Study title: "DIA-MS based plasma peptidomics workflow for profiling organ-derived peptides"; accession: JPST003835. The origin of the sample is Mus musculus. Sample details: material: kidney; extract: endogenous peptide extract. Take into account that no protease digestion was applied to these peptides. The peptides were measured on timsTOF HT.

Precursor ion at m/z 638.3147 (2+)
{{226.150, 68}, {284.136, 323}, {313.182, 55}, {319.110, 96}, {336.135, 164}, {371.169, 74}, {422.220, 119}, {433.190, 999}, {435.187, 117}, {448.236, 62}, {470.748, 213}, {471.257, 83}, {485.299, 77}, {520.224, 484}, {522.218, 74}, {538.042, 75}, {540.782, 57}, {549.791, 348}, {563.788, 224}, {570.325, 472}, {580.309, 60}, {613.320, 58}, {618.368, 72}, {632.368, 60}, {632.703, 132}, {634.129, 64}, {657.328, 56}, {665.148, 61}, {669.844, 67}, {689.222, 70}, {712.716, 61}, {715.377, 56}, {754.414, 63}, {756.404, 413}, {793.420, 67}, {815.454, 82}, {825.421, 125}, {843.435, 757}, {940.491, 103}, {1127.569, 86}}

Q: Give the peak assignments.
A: 336.135 y2 +WM | 433.190 y3 +P | 520.224 y4 +S | 471.257 b5 | 570.325 b6 +V | 756.404 b7 +W | 843.435 b8 +S | 422.220 b8++ | 940.491 b9 +P | 470.748 b9++ | 563.788 b10++ +W | 825.421 b8-H2O | 371.169 internal-WSP

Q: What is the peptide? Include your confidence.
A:
#1 PKSTGVWSPWM - 0.99